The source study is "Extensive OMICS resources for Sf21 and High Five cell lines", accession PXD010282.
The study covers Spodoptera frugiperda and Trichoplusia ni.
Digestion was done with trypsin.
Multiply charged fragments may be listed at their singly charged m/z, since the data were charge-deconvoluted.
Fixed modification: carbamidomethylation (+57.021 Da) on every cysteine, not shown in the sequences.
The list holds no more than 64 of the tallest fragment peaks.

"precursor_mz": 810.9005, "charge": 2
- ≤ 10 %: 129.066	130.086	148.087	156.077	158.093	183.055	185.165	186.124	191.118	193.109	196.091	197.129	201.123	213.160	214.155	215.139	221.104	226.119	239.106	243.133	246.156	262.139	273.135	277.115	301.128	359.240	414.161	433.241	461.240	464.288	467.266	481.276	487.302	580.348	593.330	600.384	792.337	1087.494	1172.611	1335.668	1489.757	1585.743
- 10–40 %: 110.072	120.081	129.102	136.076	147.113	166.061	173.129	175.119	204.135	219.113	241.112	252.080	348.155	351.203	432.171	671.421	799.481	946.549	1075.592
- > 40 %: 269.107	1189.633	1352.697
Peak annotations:
y1: 175.119
y2: 246.156
y3: 359.240
y4: 487.302
y5: 600.384
y6: 671.421
y7: 799.481
y8: 946.549
y9: 1075.592
y10: 1189.633
y11: 1352.697
y12: 1489.757
b2: 269.107
b3: 432.171
y1-NH3: 158.093
y10-NH3: 1172.611
y11-NH3: 1335.668
b3-H2O: 414.161
a2: 241.112
internal HY-CO: 273.135
internal HY: 301.128
immonium H: 110.072
immonium F: 120.081
immonium Y: 136.076
Likeliest peptide: MHYNEFQALQLAR (very strong)
Modifications: none; Chemical formula: C72H109N21O20S; Calculated mass: 1619.7878 Da; Bond coverage: 12 of 12; Order not fixed by the main ion series: none